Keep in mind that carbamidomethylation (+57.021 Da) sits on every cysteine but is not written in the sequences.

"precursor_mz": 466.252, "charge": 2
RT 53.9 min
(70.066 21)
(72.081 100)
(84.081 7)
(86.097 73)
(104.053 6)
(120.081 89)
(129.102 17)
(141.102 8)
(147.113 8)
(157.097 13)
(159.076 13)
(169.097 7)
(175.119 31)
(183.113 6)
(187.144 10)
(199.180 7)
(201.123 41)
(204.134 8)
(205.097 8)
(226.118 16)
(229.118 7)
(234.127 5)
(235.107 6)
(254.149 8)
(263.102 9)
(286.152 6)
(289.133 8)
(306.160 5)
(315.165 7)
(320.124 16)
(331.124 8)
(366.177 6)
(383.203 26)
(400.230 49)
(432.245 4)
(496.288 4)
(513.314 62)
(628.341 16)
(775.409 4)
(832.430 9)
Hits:
1) VGFDLPQR - very high, 99%
Modifications: none; Elemental formula: C42H66N12O12; Calculated monoisotopic mass: 930.4923 Da; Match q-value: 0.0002; Protein match: Phosphoglycerate kinase (PGK1, P00560); Residues: 175-182; Observed mass: 930.489 Da; Termini: one end was not made by the enzyme; Order taken from the database: P6-Q7
Annotation: Imm-P = 70.066; Imm-V = 72.081; Imm-L/I = 86.097; Imm-F = 120.081; a2 = 129.102; b2 = 157.097; y1 = 175.119; internal DL-CO = 201.123; internal GF = 205.097; internal PQ = 226.118; internal DL = 229.118; internal FD-CO = 235.107; internal FD = 263.102; b3-H2O = 286.152; y5-NH3++ = 306.160; internal GFD = 320.124; y3-NH3 = 383.203; y3 = 400.230; y4-NH3 = 496.288; y4 = 513.314; y5 = 628.341; y6 = 775.409; y7 = 832.430

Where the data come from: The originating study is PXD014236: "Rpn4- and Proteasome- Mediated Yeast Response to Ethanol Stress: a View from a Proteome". organism=Saccharomyces cerevisiae. Baker's yeast strains (wild type, RPN4 deletion, and reduced-proteasome PRE1 promoter mutant) were exposed briefly to ethanol. The proteomes were compared to see how the ubiquitin-proteasome system and Rpn4 shape the ethanol stress response. The digesting enzyme was trypsin. Instrument used: Q Exactive HF.